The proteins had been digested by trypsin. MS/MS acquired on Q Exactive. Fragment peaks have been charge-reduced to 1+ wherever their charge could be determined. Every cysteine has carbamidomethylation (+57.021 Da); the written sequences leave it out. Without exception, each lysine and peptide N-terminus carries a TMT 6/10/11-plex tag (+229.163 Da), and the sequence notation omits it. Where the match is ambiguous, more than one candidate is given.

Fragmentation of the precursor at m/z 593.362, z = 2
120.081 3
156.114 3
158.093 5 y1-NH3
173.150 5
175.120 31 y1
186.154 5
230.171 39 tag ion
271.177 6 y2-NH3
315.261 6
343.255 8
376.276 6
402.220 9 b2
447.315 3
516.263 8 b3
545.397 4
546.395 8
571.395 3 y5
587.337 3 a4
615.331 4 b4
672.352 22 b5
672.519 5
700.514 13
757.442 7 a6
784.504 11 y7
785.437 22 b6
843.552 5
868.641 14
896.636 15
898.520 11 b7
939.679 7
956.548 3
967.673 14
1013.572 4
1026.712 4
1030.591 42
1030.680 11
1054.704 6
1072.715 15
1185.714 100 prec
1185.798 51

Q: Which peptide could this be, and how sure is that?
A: GDNVGLLLR
Confidence in the match: high
Competing matches: none close

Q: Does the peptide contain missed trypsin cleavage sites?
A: No missed cleavages.